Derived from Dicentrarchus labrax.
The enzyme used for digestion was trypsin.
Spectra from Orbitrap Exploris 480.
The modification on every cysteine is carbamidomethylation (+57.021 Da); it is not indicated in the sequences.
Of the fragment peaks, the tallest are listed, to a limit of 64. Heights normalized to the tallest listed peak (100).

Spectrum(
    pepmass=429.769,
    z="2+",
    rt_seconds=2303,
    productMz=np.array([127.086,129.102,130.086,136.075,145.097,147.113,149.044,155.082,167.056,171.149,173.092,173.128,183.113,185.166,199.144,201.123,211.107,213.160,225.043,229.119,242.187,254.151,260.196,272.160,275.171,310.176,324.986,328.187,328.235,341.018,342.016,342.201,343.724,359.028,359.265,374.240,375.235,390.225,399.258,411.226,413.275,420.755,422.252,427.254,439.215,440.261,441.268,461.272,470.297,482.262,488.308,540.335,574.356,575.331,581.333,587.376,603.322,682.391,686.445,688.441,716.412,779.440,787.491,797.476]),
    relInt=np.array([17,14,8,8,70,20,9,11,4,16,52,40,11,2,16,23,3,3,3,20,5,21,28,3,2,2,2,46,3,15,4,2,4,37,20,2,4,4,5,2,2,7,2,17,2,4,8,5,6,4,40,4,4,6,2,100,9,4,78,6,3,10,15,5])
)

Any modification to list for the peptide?
The answer is no.

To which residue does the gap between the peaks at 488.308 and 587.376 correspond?
The separation is 99.068, consistent with valine (V) at residue mass 99.068.

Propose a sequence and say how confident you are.
ATVVEVLK (confident)

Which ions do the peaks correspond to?
129.102 -> y1-H2O; 130.086 -> y1-NH3; 145.097 -> a2; 147.113 -> y1; 155.082 -> b2-H2O; 171.149 -> internal-VV-CO; 173.092 -> b2; 173.128 -> internal-TV-CO; 183.113 -> internal-TV-H2O; 185.166 -> internal-VL-CO; 199.144 -> internal-VV; 201.123 -> internal-TV; 211.107 -> internal-VE-H2O; 213.160 -> internal-VL; 229.119 -> internal-VE; 242.187 -> y2-H2O; 254.151 -> b3-H2O; 260.196 -> y2; 272.160 -> b3; 310.176 -> internal-VVE-H2O; 328.187 -> internal-VVE; 342.201 -> internal-EVL; 343.724 -> y6++; 359.265 -> y3; 427.254 -> internal-VVEV; 441.268 -> internal-VEVL; 470.297 -> y4-H2O; 482.262 -> b5-H2O; 488.308 -> y4; 581.333 -> b6-H2O; 587.376 -> y5; 686.445 -> y6; 787.491 -> y7

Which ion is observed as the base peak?
m/z 587.376 corresponds to y5, i.e. the last 5 residues (VEVLK), charge 1+.